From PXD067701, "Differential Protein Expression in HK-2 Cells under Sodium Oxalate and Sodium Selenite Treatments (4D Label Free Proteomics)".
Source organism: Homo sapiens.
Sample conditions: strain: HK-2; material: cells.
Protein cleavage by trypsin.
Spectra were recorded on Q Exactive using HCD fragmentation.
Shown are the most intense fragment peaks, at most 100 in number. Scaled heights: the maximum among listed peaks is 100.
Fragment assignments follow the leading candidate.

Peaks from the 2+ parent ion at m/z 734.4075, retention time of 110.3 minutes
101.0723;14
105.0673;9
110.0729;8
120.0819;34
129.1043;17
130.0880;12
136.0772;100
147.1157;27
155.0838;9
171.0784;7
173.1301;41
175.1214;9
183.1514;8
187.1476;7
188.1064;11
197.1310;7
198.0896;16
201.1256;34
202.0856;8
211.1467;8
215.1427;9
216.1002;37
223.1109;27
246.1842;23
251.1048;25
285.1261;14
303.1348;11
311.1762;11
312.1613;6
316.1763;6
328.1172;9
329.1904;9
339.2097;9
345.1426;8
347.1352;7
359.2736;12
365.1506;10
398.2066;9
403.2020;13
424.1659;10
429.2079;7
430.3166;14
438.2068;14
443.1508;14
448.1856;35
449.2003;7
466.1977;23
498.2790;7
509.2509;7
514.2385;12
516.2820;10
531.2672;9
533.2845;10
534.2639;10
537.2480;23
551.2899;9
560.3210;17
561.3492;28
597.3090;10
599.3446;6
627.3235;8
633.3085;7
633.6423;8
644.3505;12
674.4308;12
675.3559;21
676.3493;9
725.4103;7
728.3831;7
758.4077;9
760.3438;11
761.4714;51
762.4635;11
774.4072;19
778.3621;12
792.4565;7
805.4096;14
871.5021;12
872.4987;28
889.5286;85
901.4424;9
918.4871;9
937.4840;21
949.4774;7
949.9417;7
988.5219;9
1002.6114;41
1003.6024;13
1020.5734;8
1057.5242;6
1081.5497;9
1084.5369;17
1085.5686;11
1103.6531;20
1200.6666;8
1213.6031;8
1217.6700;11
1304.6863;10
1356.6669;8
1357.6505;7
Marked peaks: 147.1157 is y1 +K, 246.1842 is y2 +V, 359.2736 is y3 +I, 561.3492 is y5 +MA, 674.4308 is y6 +I, 761.4714 is y7 +S, 889.5286 is y8 +Q, 1002.6114 is y9 +I, 1103.6531 is y10 +T, 251.1048 is b2 +YS, 365.1506 is b3 +N, 466.1977 is b4 +T, 129.1043 is y1-18, 130.0880 is y1-17, 871.5021 is y8-18, 872.4987 is y8-17, 1200.6666 is y11-17, 644.3505 is y12-17(2+), 347.1352 is b3-18, 448.1856 is b4-18, 1304.6863 is b12-17, 223.1109 is a2, 725.4103 is p-18(2+), 303.1348 is internal-SNT, 403.2020 is internal-SIMA, 101.0723 is immonium Q, 136.0772 is immonium Y
Assignment: YSNTIQSIMAIVK
Match confidence: 99%
Modifications: none; Chemical formula: C65H110N16O20S; Mass error: +13.7 ppm; Intensity explained: 44%; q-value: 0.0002; Source protein: Guanine nucleotide-binding protein G(i) subunit alpha-2 (GNAI2, P04899); Residues: 74-86; Protein's organism: Homo sapiens; Residues whose order the peaks leave open: Y1-S2, M9-A10